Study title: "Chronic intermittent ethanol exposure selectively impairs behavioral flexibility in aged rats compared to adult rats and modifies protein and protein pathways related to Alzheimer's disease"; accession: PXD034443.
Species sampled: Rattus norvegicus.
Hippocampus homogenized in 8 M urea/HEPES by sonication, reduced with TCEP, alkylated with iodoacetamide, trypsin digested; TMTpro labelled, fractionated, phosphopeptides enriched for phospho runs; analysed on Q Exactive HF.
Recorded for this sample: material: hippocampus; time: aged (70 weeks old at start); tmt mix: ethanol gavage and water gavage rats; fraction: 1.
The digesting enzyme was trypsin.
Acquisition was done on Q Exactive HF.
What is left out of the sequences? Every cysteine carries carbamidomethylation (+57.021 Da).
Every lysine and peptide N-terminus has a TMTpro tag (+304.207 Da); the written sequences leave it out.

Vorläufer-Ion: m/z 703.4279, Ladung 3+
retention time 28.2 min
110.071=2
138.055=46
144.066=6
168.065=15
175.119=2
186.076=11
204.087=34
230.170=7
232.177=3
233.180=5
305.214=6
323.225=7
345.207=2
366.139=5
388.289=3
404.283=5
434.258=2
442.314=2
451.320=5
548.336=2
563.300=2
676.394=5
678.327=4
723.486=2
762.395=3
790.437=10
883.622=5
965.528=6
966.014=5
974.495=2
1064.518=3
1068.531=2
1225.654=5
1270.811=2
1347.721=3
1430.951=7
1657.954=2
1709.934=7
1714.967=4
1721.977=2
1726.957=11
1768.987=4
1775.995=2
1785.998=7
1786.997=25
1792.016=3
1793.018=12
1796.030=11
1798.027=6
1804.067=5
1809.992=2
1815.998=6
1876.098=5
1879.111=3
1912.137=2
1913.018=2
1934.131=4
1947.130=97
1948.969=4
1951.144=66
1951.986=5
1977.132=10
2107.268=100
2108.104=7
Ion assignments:
ion	m/z
y1	451.320
y2	883.622
y2++	442.314
y4	1430.951
b1	434.258
b2	563.300
b3	678.327
b5	1225.654
b6	1657.954
tag ion	305.214
Ranked matches:
1. EEDKDKK - highly likely, 90%
Error: -0.6 ppm | Matched intensity: 6% | Backbone bonds with an ion: 5 of 6 | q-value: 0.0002 | From protein: 26S proteasome non-ATPase regulatory subunit 2 (Psmd2, Q4FZT9) | Location: 626-632 | Species: Rattus norvegicus | Order not fixed by the main ion series: K4-D5